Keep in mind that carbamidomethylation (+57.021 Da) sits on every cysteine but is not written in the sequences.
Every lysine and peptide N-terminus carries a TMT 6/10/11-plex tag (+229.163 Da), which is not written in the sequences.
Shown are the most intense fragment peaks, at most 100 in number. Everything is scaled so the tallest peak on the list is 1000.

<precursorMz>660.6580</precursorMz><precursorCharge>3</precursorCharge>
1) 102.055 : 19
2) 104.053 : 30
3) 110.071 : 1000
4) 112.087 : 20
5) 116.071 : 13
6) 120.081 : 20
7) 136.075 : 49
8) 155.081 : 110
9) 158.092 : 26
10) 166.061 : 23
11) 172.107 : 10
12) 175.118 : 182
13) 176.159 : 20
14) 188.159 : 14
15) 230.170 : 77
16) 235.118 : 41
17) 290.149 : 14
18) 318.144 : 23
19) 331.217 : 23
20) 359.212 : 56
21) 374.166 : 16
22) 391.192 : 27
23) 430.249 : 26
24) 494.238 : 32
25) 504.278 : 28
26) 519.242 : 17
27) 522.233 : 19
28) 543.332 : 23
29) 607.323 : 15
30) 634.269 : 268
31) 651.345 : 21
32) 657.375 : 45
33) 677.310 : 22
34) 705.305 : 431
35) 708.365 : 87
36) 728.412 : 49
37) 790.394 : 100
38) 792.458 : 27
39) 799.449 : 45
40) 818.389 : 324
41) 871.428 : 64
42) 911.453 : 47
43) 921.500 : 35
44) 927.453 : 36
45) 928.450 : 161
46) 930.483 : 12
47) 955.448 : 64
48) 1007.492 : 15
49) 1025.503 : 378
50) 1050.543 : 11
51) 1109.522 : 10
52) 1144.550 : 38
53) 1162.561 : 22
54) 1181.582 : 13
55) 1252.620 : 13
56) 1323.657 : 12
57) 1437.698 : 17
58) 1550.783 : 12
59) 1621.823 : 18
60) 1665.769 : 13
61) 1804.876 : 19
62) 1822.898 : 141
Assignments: 102.055 Imm-E, 110.071 Imm-H, 112.087 Imm-R-NH3, 120.081 Imm-F, 136.075 Imm-Y, 155.081 internal-PG, 158.092 y1-NH3, 175.118 y1, 230.170 tag ion, 235.118 internal-HP, 318.144 internal-PGY, 331.217 a1, 359.212 b1, 374.166 y3-NH3, 391.192 y3, 504.278 y4, 519.242 b2, 522.233 internal-PGYGF, 634.269 b3, 651.345 y5, 677.310 a4, 705.305 b4, 708.365 y6, 790.394 a5, 818.389 b5, 871.428 y7, 927.453 a6, 928.450 y8, 955.448 b6, 1007.492 y9-H2O, 1025.503 y9, 1109.522 b8, 1144.550 y10-H2O, 1162.561 y10
Peptide matches: {"ECDAIHPGYGFLSER": "confident"}
Molecular formula: C84[13C]4H131N22[15N]O27S; Share of listed intensity explained: 84%; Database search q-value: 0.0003; Stretches of unproven order: S13-E14

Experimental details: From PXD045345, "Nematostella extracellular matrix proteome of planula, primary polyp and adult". Biological source: Nematostella vectensis. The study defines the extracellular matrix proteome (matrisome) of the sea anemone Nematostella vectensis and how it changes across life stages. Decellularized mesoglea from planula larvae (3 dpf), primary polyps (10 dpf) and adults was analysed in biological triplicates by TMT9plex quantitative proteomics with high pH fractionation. Sample conditions: material: decellularized mesoglea (extracellular matrix). Protein cleavage by trypsin. The instrument used was Q Exactive.